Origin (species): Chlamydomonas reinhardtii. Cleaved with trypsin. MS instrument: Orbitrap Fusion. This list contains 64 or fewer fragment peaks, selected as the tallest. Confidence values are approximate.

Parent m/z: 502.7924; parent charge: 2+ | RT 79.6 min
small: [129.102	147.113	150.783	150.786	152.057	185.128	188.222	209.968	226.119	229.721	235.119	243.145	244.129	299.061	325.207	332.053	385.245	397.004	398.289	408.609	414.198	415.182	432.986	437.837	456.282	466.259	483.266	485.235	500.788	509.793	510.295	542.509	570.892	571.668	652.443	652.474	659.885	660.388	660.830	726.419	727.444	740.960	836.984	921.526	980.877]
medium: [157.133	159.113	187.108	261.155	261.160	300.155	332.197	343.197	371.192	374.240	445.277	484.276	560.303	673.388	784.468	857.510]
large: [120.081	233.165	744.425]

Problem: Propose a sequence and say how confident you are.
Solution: FLAIDAINK - confident, 99%

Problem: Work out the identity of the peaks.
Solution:
imm. F: 120.081
y_1-H2O: 129.102
y_1: 147.113
internal-LA-CO: 157.133
internal-LA: 185.128
a_2: 233.165
y_2-H2O: 243.145
y_2-NH3: 244.129
y_2: 261.155
b_2: 261.160
internal-AID: 300.155
b_3: 332.197
internal-AIDA: 371.192
y_3: 374.240
internal-DAIN: 414.198
b_4: 445.277
b_5: 560.303
y_6: 673.388
b_7-H2O: 726.419
b_7: 744.425
y_8: 857.510

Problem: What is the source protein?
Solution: transketolase (CHLRE_02g080200v5, A8IAN1), residues 64 to 72.